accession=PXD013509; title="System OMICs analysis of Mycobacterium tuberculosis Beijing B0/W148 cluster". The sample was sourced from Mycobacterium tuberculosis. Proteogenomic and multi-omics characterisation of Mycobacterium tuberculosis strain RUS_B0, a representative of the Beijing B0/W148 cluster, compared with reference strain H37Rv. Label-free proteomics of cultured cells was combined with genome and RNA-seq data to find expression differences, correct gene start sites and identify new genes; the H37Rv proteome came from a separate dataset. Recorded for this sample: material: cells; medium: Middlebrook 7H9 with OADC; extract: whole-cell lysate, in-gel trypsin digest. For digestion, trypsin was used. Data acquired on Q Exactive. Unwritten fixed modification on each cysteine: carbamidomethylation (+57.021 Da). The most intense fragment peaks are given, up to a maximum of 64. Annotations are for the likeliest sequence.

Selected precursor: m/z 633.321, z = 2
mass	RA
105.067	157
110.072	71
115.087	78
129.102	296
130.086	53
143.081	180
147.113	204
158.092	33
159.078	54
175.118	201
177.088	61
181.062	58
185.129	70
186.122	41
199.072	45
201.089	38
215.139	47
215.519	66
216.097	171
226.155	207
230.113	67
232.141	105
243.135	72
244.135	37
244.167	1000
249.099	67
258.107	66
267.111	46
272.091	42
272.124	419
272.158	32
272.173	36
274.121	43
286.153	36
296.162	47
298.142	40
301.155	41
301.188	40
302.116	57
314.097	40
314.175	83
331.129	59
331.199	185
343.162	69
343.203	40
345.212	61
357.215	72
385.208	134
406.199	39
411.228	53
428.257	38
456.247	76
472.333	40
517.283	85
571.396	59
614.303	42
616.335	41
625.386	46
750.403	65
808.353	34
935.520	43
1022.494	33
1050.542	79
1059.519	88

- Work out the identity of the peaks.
  y1 +K: 147.11
y2 +P: 244.17
y3 +T: 345.21
y6 +YEL: 750.40
y8 +GK: 935.52
y9 +D: 1050.54
b2 +SQ: 216.10
b3 +D: 331.13
b7: 808.35
b9 +LT: 1022.49
y1-H2O: 129.10
y1-NH3: 130.09
y2-H2O: 226.16
b2-NH3: 199.07
b3-NH3: 314.10
YEL internal: 406.20

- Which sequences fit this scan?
  SQDGKYELTPK
Chance of being right: 0.99

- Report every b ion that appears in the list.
  b2, b3, b7 and b9.

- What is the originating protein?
  Cyclase/dehydrase (ERS007703_03964, A0A0U0SC48), residues 88 to 98; it is shared, with other genes numbering 2.